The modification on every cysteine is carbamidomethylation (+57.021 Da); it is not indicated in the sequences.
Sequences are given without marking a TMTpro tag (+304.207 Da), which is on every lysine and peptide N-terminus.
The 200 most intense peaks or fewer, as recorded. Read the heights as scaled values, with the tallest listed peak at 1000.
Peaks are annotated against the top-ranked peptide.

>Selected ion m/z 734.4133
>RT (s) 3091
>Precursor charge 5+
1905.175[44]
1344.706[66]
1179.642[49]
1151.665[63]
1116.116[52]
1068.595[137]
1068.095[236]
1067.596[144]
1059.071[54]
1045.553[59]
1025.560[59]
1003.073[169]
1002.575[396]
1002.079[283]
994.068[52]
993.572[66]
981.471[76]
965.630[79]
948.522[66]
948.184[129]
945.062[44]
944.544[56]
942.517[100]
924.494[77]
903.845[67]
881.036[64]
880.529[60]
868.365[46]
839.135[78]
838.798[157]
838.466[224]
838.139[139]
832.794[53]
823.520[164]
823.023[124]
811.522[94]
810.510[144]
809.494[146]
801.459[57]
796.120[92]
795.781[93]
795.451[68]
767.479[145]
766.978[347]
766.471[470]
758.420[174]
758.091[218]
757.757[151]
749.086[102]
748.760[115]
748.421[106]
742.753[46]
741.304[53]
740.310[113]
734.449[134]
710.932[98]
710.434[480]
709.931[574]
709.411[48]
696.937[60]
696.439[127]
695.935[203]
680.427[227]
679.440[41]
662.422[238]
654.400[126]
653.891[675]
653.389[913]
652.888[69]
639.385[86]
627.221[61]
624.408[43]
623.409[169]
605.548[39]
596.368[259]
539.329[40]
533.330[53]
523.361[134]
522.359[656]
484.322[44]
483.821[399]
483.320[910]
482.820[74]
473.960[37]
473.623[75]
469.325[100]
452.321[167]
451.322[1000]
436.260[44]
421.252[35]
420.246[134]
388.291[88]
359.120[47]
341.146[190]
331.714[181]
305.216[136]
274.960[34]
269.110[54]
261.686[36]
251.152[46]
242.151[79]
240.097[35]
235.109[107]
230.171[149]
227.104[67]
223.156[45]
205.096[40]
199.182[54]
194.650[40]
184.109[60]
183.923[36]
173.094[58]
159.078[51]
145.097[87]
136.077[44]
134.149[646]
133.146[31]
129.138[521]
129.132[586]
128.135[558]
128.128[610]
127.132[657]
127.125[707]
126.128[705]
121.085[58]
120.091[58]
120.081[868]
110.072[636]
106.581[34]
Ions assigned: H immonium = 110.072; F immonium = 120.081; F immonium+i = 121.085; reporter = 126.128; reporter = 127.125; reporter = 127.132; reporter = 128.128; reporter = 128.135; reporter = 129.132; reporter = 129.138; reporter = 133.146; reporter = 134.149; internal TA-CO = 145.097; internal GT = 159.078; internal TA = 173.094; internal FG = 205.096; internal HI-CO = 223.156; internal PE = 227.104; internal IQ = 242.151; internal HI = 251.152; y2²⁺ = 261.686; internal MH = 269.110; whole tag = 305.216; y4-H2O²⁺ = 331.714; internal PEN = 341.146; internal NED = 359.120; b1 = 420.246; b1+i = 421.252; y1 = 451.322; y1+i = 452.321; b3²⁺ = 483.320; b3²⁺+i = 483.821; b3²⁺+2i = 484.322; y2 = 522.359; y2+i = 523.361; b2 = 533.330; b5²⁺ = 596.368; y3 = 623.409; y3+i = 624.408; b6²⁺ = 653.389; b6²⁺+i = 653.891; y4-H2O = 662.422; y4 = 680.427; b7²⁺ = 709.931; b7²⁺+i = 710.434; b7²⁺+2i = 710.932; b14³⁺ = 757.757; b14³⁺+i = 758.091; b14³⁺+2i = 758.420; b8²⁺ = 766.471; b8²⁺+i = 766.978; b8²⁺+2i = 767.479; b15³⁺ = 795.451; b15³⁺+i = 795.781; b15³⁺+2i = 796.120; y5-H2O = 809.494; b9²⁺ = 823.023; b9²⁺+i = 823.520; b16³⁺ = 838.139; y6-H2O = 924.494; y6 = 942.517; b11²⁺ = 944.544; b3 = 965.630; b12-NH3²⁺ = 993.572; b12-NH3²⁺+i = 994.068; b12²⁺ = 1002.079; b12²⁺+i = 1002.575; b12²⁺+2i = 1003.073; y7-H2O = 1025.560; b13-NH3²⁺ = 1059.071; b13²⁺ = 1067.596; b13²⁺+i = 1068.095; b13²⁺+2i = 1068.595
Rank 1: DLKPENILLNEDMHIQITDFGTAK (prob. 0.99)
PTMs: only the fixed ones | Chemical formula: C145[13C]21H270N34[15N]6O49S | Calculated monoisotopic mass: 3667.0113 Da | Error: +5.1 ppm | Share of listed intensity explained: 82% | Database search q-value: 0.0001 | Precursor neutral mass: 3667.030 Da

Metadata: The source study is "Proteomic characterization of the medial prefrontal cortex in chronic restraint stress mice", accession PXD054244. Sample species: Mus musculus. The sample: material: medial prefrontal cortex. Proteolytic enzyme: trypsin. Instrument of acquisition: Orbitrap Fusion Lumos.